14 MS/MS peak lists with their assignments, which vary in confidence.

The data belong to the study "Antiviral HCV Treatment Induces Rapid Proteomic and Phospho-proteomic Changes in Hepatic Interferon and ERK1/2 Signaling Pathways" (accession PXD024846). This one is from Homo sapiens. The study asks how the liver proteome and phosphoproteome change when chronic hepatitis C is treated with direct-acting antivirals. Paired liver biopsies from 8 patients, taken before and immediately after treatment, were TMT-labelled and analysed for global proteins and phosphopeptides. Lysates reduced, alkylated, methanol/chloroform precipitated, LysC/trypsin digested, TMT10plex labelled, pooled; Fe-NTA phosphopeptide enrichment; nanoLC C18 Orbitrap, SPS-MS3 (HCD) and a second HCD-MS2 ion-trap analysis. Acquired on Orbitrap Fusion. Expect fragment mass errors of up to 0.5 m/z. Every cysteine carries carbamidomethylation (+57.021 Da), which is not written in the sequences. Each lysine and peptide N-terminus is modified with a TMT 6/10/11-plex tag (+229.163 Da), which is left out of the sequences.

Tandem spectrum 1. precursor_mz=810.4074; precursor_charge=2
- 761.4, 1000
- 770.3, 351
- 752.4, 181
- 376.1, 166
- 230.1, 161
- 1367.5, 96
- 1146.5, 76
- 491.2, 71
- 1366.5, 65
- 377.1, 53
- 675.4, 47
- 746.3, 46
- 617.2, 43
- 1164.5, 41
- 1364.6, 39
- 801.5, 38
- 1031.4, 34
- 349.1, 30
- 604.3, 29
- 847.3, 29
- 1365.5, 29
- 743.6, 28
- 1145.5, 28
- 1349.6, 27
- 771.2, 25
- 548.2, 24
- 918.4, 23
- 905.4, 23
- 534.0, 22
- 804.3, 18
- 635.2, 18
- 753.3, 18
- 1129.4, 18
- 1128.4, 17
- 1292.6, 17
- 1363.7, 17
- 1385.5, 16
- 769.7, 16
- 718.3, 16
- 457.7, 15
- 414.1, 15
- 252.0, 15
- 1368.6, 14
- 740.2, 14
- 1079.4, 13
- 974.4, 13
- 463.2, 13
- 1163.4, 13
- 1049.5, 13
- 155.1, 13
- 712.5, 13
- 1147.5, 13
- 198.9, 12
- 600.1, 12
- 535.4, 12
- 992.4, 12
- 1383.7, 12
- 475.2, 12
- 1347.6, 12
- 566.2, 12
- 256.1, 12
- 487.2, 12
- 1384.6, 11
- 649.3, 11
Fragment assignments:
  761.4 p-H3PO4++
  376.1 y1
  1146.5 b9-H3PO4
  377.1 b1
  675.4 y4
  617.2 b4-H3PO4
  801.5 p-H2O++
  349.1 a1
  604.3 y3
  847.3 b6-H3PO4
  1145.5 y9-H3PO4
  548.2 b3
  918.4 b7-H3PO4
  905.4 y6
  718.3 b5-H3PO4
  974.4 y7-H3PO4
  1147.5 b9-H3PO4 iso1
Assignment: FNGS[Phospho]TEALDK
Assignment confidence: moderate
Other possibilities: FNGST[Phospho]EALDK, very low
Same sequence; the site is what is uncertain.

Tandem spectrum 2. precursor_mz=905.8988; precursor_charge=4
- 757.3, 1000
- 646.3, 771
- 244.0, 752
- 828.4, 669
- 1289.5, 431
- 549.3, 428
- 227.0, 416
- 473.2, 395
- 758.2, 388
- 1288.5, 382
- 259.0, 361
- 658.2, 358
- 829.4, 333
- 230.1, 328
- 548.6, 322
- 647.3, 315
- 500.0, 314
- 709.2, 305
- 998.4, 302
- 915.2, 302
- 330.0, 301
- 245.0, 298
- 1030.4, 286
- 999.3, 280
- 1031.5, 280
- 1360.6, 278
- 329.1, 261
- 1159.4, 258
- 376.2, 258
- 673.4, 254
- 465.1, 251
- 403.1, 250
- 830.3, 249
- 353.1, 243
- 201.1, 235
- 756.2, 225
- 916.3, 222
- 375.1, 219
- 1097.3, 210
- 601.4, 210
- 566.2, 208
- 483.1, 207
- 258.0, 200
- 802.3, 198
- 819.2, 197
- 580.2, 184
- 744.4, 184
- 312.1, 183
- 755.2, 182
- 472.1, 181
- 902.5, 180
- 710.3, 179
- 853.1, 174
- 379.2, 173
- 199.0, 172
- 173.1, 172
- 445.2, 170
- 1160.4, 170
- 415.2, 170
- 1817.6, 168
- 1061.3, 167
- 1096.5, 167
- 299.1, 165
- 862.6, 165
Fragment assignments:
  757.3 b5
  646.3 y6
  244.0 y2
  828.4 b6
  549.3 y5
  227.0 y2-NH3 or y4++
  758.2 b5 iso1
  1288.5 b10
  658.2 b4
  829.4 b6 iso1
  548.6 y10++
  647.3 y6 iso1
  500.0 y9++ or y10-H3PO4++
  998.4 y10-H3PO4
  915.2 b7
  1030.4 b8
  999.3 y9
  1159.4 b9
  916.3 b7 iso1
  1097.3 b20-H2O++
  601.4 b3
  580.2 b9++
  472.1 b2
  379.2 b5++
  1160.4 b9 iso1
  1096.5 y10
Assignment: LEEGVASDEEAEEAQPGSGPSPEPEGS[Phospho]PPAHPQ
Assignment confidence: very high

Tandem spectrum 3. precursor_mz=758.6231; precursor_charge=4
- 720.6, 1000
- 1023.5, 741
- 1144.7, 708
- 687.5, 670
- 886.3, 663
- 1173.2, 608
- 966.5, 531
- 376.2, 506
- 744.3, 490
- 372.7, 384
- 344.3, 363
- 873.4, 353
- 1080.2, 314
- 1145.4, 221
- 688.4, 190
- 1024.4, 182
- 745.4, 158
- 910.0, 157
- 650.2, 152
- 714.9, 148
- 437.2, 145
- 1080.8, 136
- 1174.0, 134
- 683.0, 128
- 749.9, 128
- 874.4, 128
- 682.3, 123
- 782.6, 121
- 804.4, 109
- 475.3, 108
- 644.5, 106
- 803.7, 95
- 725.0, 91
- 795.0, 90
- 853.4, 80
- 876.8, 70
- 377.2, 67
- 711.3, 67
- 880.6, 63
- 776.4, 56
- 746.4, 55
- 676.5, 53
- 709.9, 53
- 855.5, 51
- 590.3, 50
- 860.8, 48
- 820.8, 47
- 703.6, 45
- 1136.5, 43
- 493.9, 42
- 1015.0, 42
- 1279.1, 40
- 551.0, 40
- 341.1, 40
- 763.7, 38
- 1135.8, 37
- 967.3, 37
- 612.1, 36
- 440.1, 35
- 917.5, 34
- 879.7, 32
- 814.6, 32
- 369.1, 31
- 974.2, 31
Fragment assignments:
  720.6 b11++
  1023.5 b16++
  1144.7 b18++
  687.5 y4
  1173.2 b19++
  966.5 b15++
  376.2 y1
  744.3 y5
  372.7 y5++
  344.3 y4++
  873.4 y6
  1080.2 b17++
  688.4 y4 iso1
  745.4 y5 iso1
  910.0 b14++
  437.2 y6++
  874.4 y6 iso1
  475.3 y2
  803.7 b13-H3PO4++ or b12++
  795.0 b12-H2O++
  377.2 y1 iso1
  711.3 b11-H2O++
  855.5 y6-H2O
  590.3 y3
  860.8 b14-H3PO4++
  493.9 y7++
  551.0 y8++
  917.5 b15-H3PO4++
Assignment: VEAPSLDVHM[Oxidation]DS[Phospho]PDINIEGPDVK
Assignment confidence: low
Other possibilities: VEAPS[Phospho]LDVHM[Oxidation]DSPDINIEGPDVK, very low
Same sequence; the site is what is uncertain.

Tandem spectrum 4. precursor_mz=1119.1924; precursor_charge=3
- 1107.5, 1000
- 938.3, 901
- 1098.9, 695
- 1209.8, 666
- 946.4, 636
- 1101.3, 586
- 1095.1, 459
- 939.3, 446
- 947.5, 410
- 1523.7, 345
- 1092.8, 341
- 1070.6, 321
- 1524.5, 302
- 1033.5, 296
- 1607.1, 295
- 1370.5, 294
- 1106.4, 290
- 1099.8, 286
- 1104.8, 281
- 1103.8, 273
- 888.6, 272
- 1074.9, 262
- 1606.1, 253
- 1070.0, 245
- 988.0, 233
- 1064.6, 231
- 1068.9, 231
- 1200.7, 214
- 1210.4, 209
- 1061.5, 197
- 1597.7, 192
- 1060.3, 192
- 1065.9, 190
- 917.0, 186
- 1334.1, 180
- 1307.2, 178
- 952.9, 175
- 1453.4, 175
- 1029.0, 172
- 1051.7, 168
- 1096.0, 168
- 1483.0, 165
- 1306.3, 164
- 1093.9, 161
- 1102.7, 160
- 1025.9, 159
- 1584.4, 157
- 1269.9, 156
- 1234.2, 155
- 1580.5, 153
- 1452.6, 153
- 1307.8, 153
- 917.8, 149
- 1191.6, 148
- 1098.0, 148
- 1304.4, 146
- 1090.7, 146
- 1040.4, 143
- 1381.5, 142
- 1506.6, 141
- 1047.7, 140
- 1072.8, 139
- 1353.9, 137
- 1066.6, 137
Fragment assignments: none
Assignment: no peptide assigned

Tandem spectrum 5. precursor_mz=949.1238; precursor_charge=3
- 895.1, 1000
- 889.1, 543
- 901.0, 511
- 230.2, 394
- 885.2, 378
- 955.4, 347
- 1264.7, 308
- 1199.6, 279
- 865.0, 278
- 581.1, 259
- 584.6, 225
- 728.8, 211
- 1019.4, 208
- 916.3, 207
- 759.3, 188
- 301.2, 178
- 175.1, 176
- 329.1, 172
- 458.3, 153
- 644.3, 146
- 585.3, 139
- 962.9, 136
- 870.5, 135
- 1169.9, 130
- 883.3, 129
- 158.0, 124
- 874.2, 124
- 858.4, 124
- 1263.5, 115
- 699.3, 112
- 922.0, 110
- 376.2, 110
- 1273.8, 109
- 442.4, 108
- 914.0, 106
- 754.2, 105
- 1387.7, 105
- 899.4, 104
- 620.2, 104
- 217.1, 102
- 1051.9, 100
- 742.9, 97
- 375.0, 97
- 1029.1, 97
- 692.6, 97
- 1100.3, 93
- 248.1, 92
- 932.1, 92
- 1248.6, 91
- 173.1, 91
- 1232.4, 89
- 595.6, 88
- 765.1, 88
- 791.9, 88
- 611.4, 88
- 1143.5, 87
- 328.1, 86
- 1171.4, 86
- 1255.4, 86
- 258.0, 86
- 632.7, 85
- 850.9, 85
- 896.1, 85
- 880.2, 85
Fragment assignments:
  865.0 b14-H3PO4++ or y15-H2O++
  1019.4 y8
  759.3 b4 or y6
  301.2 a1
  175.1 y1
  329.1 b1
  458.3 b5++
  644.3 b3
  962.9 b15++
  1263.5 y10
  914.0 b14++
  620.2 b9-H3PO4++
  1051.9 b17-H3PO4++
  742.9 b12-H3PO4++
  791.9 b12++ or b13-H3PO4++
Assignment: VWEDRPSS[Phospho]AGSTPFPYNPLIM[Oxidation]R
Assignment confidence: moderate
Other possibilities: VWEDRPS[Phospho]SAGSTPFPYNPLIM[Oxidation]R, very low
Same sequence; the site is what is uncertain.

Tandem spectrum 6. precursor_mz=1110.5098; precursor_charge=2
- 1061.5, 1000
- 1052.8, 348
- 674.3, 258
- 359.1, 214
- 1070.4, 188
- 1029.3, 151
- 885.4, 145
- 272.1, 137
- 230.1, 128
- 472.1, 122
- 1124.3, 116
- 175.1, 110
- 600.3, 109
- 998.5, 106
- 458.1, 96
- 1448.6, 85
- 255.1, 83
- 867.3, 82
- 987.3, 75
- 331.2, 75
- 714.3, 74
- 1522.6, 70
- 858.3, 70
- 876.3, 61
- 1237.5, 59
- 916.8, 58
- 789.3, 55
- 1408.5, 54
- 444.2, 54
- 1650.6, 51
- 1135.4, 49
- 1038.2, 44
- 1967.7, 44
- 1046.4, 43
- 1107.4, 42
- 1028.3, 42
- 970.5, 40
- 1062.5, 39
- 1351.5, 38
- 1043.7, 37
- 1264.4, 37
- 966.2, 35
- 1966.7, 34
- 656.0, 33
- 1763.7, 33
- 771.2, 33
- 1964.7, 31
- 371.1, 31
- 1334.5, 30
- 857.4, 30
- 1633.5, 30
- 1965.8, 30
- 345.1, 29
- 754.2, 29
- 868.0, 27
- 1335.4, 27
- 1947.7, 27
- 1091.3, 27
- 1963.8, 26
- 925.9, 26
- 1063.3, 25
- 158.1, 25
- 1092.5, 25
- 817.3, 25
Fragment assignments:
  1061.5 p-H3PO4++
  674.3 y6
  359.1 b1
  885.4 b6
  272.1 y2
  472.1 b2
  1124.3 y10-H3PO4
  175.1 y1
  600.3 b3
  998.5 b7
  458.1 y4
  1448.6 b11-H3PO4
  255.1 y2-NH3
  867.3 b6-H2O
  987.3 y9-H3PO4
  331.2 a1
  714.3 b4
  1522.6 y14-H3PO4
  858.3 y8-H3PO4
  876.3 b14-H3PO4++
  1237.5 y11-H3PO4
  789.3 y7
  1408.5 y13-H3PO4
  444.2 a2
  1650.6 y15-H3PO4
  1135.4 b8
  970.5 a7
  1351.5 y12-H3PO4
  1264.4 b9
  1763.7 y16-H3PO4
  371.1 y3
  857.4 a6
  1633.5 b12
  754.2 b5-NH3
  1947.7 b16-H3PO4
  158.1 y1-NH3
  817.3 b12++
Assignment: EIQNGNLHES[Phospho]DSESVPR
Assignment confidence: high

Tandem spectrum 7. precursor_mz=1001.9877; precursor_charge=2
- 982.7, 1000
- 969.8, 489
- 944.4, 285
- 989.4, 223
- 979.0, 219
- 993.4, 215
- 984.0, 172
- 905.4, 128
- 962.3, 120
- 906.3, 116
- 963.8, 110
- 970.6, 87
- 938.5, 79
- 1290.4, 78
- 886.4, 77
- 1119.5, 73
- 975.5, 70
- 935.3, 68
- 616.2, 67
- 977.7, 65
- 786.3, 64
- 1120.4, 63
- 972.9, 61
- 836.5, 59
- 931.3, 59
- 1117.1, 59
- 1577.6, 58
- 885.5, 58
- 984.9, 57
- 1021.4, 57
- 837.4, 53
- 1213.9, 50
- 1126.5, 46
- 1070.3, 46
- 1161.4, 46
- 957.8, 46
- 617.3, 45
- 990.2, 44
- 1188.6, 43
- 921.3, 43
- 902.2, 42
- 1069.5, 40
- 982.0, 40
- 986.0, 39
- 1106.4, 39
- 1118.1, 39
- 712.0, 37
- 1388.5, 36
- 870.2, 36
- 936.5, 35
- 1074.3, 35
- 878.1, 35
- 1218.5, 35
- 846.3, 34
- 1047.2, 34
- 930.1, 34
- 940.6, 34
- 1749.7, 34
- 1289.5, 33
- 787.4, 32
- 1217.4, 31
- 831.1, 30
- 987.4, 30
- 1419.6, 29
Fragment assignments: none
Assignment: unidentified

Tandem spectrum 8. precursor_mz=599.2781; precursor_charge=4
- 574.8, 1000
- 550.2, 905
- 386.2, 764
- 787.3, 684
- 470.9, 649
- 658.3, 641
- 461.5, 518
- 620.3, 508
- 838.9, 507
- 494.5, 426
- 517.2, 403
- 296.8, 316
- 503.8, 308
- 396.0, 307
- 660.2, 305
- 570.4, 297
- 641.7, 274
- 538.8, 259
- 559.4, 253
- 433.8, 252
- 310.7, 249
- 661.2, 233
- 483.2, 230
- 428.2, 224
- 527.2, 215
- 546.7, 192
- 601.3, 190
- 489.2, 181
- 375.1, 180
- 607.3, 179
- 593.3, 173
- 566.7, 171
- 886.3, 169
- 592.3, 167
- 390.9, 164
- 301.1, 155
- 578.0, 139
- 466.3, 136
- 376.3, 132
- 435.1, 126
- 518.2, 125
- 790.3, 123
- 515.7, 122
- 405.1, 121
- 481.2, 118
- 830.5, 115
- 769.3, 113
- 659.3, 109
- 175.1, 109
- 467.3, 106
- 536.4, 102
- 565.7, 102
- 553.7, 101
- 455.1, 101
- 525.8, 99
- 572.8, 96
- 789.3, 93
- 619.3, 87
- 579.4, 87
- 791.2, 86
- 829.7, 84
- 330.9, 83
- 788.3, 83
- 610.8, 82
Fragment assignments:
  574.8 p-H3PO4++++
  386.2 b2
  787.3 y7
  658.3 y6
  620.3 b4
  503.8 b11+++ or b12-H3PO4+++
  660.2 y11++
  641.7 b10-H3PO4++
  538.8 b8++
  310.7 b4++
  483.2 b3
  601.3 y5
  375.1 y3
  607.3 b9++
  886.3 y8
  592.3 a4 or y15+++
  301.1 y5++
  790.3 y14-H3PO4++
  481.2 b7++
  769.3 y7-H2O
  659.3 y6 iso1
  175.1 y1
  788.3 y7 iso1
  610.8 y11-H3PO4++
Assignment: GVPHPEDDHS[Phospho]QVEGPESLR
Assignment confidence: very high

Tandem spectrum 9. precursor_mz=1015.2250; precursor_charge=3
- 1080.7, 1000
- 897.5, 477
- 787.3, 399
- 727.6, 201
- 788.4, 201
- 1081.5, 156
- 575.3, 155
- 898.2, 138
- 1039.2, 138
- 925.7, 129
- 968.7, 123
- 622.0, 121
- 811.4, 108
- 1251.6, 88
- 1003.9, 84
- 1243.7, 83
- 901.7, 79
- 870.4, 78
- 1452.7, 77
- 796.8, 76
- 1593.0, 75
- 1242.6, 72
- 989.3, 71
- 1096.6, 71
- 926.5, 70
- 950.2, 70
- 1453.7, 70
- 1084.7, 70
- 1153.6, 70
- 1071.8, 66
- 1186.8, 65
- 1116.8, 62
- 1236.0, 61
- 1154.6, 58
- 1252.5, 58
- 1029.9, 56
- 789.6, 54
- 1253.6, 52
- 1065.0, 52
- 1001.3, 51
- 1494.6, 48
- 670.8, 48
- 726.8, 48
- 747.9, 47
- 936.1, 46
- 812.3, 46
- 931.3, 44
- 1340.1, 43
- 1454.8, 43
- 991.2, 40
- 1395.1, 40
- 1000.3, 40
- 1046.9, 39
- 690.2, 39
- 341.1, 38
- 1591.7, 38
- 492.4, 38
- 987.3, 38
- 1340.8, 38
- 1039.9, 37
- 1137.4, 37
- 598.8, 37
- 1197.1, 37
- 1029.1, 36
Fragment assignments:
  897.5 b15++
  787.3 y5
  788.4 y5 iso1
  575.3 y3
  925.7 b16++ or b6
  622.0 b9++
  811.4 b13++
  1251.6 y9
  901.7 y15++
  870.4 y6-H3PO4
  1452.7 b11
  1242.6 b9
  1096.6 y8-H3PO4
  1453.7 b11 iso1
  1153.6 y9-H3PO4
  1116.8 y19++
  1154.6 y9-H3PO4 iso1
  1252.5 y9 iso1
  1494.6 y12
  1591.7 y13
Assignment: ERPISLGIFPLPAGDGLLT[Phospho]PDAQK
Assignment confidence: very high

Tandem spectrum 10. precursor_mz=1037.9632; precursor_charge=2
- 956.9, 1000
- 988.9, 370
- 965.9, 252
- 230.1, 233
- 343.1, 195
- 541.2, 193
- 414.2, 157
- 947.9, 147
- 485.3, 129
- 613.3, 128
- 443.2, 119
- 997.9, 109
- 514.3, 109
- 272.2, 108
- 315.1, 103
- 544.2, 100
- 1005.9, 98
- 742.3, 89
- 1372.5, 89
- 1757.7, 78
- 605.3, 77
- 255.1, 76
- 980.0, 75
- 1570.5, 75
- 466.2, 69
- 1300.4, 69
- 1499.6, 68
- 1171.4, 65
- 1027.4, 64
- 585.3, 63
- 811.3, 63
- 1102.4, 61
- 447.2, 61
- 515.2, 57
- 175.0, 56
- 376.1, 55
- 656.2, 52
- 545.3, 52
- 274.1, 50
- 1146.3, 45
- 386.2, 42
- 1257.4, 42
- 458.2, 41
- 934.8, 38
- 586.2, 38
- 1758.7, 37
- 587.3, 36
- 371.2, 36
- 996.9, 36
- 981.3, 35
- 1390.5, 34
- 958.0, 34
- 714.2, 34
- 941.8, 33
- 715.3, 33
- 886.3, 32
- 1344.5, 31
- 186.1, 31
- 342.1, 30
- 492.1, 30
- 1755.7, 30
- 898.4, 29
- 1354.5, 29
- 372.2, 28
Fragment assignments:
  988.9 p-H3PO4++
  343.1 b1
  414.2 b2
  485.3 b3
  613.3 b4
  272.2 y2
  315.1 a1
  742.3 b5
  1372.5 b11-H3PO4
  605.3 y5
  255.1 y2-NH3
  1027.4 b8-H3PO4
  585.3 a4
  811.3 b6-H3PO4
  175.0 y1
  386.2 a2
  1257.4 b10-H3PO4
  458.2 y4
  371.2 y3
  898.4 b7-H3PO4
Assignment: LAAQES[Phospho]SETEDM[Oxidation]SVPR
Assignment confidence: moderate
Other possibilities: LAAQESS[Phospho]ETEDM[Oxidation]SVPR, very low
Same sequence; the site is what is uncertain.

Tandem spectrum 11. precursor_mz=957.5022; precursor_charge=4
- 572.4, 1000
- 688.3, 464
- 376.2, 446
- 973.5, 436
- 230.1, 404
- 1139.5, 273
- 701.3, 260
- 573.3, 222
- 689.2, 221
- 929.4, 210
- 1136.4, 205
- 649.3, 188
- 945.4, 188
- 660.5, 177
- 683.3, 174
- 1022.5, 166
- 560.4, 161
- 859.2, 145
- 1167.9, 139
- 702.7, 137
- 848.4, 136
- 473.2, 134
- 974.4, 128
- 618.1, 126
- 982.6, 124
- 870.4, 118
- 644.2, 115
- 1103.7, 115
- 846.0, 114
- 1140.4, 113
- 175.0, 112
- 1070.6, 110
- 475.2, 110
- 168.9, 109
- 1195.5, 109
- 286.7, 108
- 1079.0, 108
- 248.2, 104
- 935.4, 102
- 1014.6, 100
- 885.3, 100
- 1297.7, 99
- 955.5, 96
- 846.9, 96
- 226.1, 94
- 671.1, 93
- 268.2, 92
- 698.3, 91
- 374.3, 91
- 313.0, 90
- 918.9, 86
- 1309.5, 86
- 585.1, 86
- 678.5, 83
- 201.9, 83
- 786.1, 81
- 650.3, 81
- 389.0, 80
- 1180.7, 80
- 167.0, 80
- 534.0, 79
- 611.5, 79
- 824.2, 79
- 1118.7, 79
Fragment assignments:
  572.4 y3
  688.3 b5
  376.2 y1
  973.5 b8
  1139.5 b10-H3PO4
  701.3 y4
  573.3 y3 iso1
  689.2 b5 iso1
  1136.4 y8
  945.4 a8 or b15-H3PO4++
  683.3 y4-H2O
  1022.5 y7
  848.4 y5
  473.2 b3
  974.4 b8 iso1
  1103.7 b18-H3PO4++
  846.0 b13-H3PO4++
  1140.4 b10-H3PO4 iso1
  475.2 y2
  286.7 y3++
  1079.0 b17++
  935.4 y6
  955.5 b8-H2O
  698.3 y11++
  374.3 b2
Assignment: GSVSQPSTPS[Phospho]PPKPTGIFQTSANSSFEPVK
Assignment confidence: moderate
Other possibilities: GSVSQPST[Phospho]PSPPKPTGIFQTSANSSFEPVK, very low
Same sequence; the site is what is uncertain.

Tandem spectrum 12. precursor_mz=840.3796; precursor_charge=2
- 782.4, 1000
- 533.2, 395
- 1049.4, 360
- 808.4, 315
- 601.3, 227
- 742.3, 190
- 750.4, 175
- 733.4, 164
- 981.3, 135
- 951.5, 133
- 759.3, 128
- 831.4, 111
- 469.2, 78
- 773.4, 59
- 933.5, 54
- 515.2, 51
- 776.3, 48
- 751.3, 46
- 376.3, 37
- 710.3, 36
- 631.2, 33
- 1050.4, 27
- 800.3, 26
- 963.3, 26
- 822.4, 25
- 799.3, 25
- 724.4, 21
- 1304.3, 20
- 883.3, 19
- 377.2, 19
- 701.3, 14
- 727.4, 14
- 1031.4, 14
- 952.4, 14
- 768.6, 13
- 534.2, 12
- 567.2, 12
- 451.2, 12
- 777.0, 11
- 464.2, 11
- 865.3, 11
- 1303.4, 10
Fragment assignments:
  533.2 b3-H3PO4
  1049.4 y7
  601.3 y3
  750.4 y4-H2O
  981.3 b7-H3PO4
  951.5 y7-H3PO4
  831.4 p-H2O++
  376.3 y1
  710.3 b4-H2O
  631.2 b3
  1050.4 y7 iso1
  1304.3 b9
  727.4 b5-H3PO4
  534.2 b3-H3PO4 iso1
Assignment: M[Oxidation]SS[Phospho]PPSS[Phospho]PQK
Assignment confidence: high

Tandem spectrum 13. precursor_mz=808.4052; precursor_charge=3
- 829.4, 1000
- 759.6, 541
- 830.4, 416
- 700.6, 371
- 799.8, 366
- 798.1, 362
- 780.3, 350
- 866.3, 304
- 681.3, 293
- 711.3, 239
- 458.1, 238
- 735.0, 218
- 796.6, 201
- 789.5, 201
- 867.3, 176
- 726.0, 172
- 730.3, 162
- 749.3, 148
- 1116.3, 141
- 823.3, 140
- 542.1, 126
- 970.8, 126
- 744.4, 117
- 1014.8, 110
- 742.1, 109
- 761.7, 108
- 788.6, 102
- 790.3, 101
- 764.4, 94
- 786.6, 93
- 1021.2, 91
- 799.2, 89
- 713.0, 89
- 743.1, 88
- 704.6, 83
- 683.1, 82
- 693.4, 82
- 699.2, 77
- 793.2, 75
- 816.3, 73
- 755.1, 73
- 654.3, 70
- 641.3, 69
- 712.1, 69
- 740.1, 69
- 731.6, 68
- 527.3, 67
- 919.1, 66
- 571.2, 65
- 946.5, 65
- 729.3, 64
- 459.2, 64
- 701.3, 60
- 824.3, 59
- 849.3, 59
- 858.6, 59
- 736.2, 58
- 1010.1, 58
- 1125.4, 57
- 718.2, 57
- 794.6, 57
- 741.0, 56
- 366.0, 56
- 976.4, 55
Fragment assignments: none
Assignment: no peptide assigned

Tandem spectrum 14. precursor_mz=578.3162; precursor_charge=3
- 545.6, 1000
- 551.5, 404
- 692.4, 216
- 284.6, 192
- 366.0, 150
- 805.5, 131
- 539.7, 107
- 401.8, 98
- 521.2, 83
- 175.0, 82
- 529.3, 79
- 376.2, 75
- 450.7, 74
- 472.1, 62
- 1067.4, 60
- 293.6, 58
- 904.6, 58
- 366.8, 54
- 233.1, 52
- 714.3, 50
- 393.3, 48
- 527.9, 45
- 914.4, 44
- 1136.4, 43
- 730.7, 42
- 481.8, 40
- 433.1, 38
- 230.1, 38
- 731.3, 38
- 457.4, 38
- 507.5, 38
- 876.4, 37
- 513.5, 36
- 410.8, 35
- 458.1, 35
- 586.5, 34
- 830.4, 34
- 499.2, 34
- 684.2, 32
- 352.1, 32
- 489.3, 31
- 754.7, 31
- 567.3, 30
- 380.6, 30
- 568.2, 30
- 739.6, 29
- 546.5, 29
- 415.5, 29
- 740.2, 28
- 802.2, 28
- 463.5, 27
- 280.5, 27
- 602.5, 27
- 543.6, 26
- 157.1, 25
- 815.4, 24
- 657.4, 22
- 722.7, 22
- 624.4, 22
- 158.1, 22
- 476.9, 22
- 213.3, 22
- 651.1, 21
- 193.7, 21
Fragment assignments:
  545.6 p-H3PO4+++
  692.4 y5
  284.6 b3-H3PO4++
  366.0 b4-H3PO4++
  805.5 y6
  521.2 b6++
  175.0 y1
  904.6 y7
  602.5 b8-H3PO4++
  157.1 y1-H2O
Assignment: RLS[Phospho]YVLFIQER
Assignment confidence: very high